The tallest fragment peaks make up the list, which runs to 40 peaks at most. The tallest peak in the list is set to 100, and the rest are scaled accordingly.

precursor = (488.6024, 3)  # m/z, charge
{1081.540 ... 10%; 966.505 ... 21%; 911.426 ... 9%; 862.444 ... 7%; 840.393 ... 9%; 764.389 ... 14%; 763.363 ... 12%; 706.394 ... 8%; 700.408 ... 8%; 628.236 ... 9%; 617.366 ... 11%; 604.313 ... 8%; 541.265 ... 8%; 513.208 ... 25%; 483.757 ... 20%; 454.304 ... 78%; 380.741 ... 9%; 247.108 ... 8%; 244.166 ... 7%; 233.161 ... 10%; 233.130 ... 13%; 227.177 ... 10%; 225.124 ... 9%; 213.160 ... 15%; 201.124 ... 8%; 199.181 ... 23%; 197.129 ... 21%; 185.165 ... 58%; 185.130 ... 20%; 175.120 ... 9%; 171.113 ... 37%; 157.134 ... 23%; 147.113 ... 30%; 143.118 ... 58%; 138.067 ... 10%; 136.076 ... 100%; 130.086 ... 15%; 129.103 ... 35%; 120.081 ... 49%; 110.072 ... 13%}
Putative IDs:
* VALVDPYHDPPLK (99%)
Elemental formula: C69H106N16O19 | Explained intensity: 67% | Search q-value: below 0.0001
Fragment matches: immonium Y at 136.076, y4 at 454.304, a2 at 143.118, int. LV-CO at 185.165, b2 at 171.113, y1-H2O at 129.103, y1 at 147.113, int. DPYH at 513.208, int. AL-CO at 157.134, y8 at 966.505, y8(2+) at 483.757, int. AL at 185.130, y1-NH3 at 130.086, int. LV at 213.160, immonium H at 110.072, y9 at 1081.540, y6 at 706.394

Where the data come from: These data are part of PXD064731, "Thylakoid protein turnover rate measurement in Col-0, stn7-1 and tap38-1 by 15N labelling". The sample is from Arabidopsis thaliana. Sample details: strain: Col-0; genotype: wild type; treatment: 15N metabolic labelling. The protein sample was treated with trypsin for digestion. Acquisition details: instrument Orbitrap Exploris 240, fragmentation HCD.